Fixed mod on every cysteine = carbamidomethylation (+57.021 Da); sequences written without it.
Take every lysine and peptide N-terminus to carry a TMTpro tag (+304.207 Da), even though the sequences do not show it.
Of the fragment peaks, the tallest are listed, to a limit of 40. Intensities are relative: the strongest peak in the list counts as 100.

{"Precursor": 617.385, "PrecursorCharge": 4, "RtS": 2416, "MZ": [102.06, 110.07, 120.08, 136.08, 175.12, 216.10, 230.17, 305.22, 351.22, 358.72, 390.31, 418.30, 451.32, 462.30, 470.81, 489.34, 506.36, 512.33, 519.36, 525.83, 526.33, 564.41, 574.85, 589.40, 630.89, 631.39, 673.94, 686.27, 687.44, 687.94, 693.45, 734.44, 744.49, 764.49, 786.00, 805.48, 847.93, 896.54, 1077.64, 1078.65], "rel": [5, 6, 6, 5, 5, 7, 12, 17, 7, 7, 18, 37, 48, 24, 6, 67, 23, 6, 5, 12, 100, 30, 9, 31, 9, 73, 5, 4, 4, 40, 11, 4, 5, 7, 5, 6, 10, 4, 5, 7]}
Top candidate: KGEQPLLLTNAELK (secure)
Mods: only the fixed ones
Protein match: Solute carrier family 22 member 23 (Slc22a23, Q3UHH2)
Organism: Mus musculus
Fragment annotation: [(451.32, "y1"), (564.41, "y2"), (693.45, "y3"), (764.49, "y4"), (462.30, "b3++"), (526.33, "b4++"), (574.85, "b5++"), (631.39, "b6++"), (687.94, "b7++"), (786.00, "b9-H2O++"), (216.10, "internal TN"), (102.06, "Imm-E"), (305.22, "intact tag")]

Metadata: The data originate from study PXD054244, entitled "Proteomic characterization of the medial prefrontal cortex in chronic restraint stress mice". Origin (species): Mus musculus. Sample details: material: medial prefrontal cortex. The enzyme used for digestion was trypsin. Run on Orbitrap Fusion Lumos.